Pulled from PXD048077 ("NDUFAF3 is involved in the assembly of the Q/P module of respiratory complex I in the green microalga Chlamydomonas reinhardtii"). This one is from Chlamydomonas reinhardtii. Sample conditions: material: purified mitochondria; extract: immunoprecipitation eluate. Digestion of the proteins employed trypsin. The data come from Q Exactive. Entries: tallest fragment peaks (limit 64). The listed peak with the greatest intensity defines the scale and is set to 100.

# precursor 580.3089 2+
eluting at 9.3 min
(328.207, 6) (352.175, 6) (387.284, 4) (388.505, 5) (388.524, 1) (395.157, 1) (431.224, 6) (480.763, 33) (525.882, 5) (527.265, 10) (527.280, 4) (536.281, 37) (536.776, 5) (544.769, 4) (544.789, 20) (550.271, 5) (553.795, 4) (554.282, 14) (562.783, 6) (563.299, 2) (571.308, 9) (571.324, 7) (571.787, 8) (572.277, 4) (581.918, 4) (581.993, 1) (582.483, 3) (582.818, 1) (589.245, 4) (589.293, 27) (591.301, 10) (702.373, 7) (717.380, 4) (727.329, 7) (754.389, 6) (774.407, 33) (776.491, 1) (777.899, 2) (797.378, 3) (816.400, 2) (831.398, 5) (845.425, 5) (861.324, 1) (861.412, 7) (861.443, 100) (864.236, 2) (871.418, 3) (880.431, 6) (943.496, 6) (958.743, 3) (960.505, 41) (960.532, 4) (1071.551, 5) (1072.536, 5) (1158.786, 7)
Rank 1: AQVSGKEDAVR
Chance of being right: 99%
Elemental formula: C47H82N16O18
Calculated monoisotopic mass: 1158.5993 Da
Error: +3.4 ppm
Intensity explained: 66%
Backbone bonds with an ion: 6 of 10
Taxon: Chlamydomonas reinhardtii
Neutral mass: 1158.603 Da
Peak labels: 589.293 [y5] | 717.380 [y6] | 774.407 [y7] | 861.443 [y8] | 431.224 [y8²⁺] | 960.505 [y9] | 480.763 [y9²⁺] | 544.789 [y10²⁺] | 571.324 [b6] | 572.277 [y5-NH3] | 943.496 [y9-NH3] | 1071.551 [y10-NH3] | 536.281 [y10-NH3²⁺] | 797.378 [b8-H2O] | 571.308 [precursor-H2O²⁺] | 571.787 [precursor-NH3²⁺]